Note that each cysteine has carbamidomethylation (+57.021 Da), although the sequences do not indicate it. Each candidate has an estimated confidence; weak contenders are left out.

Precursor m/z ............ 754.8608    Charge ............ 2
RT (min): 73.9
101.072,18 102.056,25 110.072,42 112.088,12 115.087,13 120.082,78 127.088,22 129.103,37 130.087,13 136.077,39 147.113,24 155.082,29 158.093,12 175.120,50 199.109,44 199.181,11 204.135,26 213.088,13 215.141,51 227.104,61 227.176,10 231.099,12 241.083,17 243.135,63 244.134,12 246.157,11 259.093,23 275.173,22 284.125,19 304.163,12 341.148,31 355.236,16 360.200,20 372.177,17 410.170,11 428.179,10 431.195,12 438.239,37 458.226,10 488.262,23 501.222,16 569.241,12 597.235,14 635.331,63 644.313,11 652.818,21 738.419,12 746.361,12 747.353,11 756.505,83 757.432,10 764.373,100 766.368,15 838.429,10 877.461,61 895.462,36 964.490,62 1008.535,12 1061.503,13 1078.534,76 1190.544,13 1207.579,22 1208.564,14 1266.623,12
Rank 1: FGPENSIEFQNAR
Est. probability: 0.99
Other contenders: n/a
Chemical formula: C66H97N19O22 | Intensity explained: 44% | Bonds covered: 11 of 12 | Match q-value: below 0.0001 | Protein match: 1-phosphatidylinositol 4-kinase (STT4, A0A1D8PTE0) | Neutral mass: 1507.707 Da | Order not fixed by the main ion series: F1-G2
Fragment ions: 101.072 (imm. Q) | 102.056 (imm. E) | 112.088 (imm. R-NH3) | 120.082 (imm. F) | 158.093 (y1-NH3) | 175.120 (y1) | 246.157 (y2) | 284.125 (GPE internal) | 341.148 (PEN internal) | 360.200 (y3) | 428.179 (PENS internal) | 431.195 (b4) | 488.262 (y4) | 635.331 (y5) | 652.818 (y11²⁺) | 747.353 (y6-NH3) | 764.373 (y6) | 877.461 (y7) | 964.490 (y8) | 1061.503 (y9-NH3) | 1078.534 (y9) | 1190.544 (y10-NH3) | 1207.579 (y10)

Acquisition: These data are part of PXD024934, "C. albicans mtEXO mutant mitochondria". Species sampled: Candida albicans. Conditions of this sample: material: isolated mitochondria; extract: FASP trypsin digest. Digestion enzyme: trypsin. The fragmentation method was HCD, and the measurements were made on LTQ Orbitrap Elite.